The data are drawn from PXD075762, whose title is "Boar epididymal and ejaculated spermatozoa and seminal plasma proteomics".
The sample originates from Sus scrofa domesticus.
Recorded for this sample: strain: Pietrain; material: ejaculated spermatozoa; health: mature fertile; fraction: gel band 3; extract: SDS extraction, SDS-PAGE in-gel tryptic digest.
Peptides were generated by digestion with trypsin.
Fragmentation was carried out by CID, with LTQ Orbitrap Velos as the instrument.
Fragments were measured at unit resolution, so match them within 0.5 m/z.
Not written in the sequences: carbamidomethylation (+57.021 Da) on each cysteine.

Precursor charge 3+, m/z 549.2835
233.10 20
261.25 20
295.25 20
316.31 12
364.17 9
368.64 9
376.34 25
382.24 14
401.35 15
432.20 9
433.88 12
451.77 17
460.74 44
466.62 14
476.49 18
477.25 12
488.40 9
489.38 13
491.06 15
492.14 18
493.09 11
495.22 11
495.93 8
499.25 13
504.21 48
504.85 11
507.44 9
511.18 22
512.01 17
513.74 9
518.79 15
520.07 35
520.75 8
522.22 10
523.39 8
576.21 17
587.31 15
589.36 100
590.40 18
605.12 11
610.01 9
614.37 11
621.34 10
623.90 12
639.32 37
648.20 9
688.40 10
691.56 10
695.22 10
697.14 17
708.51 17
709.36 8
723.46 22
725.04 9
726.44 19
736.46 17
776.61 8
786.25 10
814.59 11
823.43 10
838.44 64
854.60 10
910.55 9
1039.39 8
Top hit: GPVQGSISPSM(ox)PGFLR (prob. 99%)
Modified residues: oxidation on M11; Error: -0.4 ppm; Intensity explained: 38%; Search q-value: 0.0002
Fragment assignments:
b(4)-H2O or b(8)++ 364.17
b(4) 382.24
y(8)++ 460.74
y(4) 492.14
y(9)++ 504.21
b(11)-H2O++ 520.07
y(5) 589.36
y(5) isotope 590.40
b(7)-H2O 621.34
b(7) 639.32
y(13)++ 697.14
b(8) 726.44
y(6) or b(15)++ 736.46
y(7) or b(9) 823.43
b(10) 910.55
b(11)-H2O 1039.39